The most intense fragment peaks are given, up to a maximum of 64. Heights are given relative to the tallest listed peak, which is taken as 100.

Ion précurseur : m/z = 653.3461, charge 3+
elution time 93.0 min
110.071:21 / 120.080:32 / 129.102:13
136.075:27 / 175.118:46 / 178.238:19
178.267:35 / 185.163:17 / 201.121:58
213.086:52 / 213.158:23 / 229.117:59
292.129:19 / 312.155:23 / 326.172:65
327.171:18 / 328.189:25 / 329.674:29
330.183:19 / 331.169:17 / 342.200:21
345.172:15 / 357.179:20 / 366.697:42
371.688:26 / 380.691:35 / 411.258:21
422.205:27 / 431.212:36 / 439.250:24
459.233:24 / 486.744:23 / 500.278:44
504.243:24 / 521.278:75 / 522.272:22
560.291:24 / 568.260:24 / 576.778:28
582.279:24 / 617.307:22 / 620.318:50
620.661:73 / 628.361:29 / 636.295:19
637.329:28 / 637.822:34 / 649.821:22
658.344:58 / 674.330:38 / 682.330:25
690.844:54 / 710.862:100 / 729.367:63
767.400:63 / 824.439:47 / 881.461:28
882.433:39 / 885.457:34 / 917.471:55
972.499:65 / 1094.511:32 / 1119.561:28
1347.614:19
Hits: {"VPDILFGDAISSDKPIDR": 0.90}
Calculated mass: 1957.0157 Da
Error: +0.4 ppm
Matched intensity: 20%
Backbone bonds with an ion: 8 of 17
Observed mass: 1957.016 Da
Specificity: one end was not made by the enzyme
Order taken from the database: V1-P2, G7-I10, S11-K14, P15-D17
Matched peaks:
ion	m/z
y1	175.118
y4	500.278
y8	917.471
y8(2+)	459.233
y12(2+)	637.329
y13(2+)	710.862
y14(2+)	767.400
y16(2+)	881.461
b3	312.155
Imm-F	120.080

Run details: Recorded for this sample: organism: Saccharomyces cerevisiae. Digestion enzyme: trypsin. Fragmented using HCD.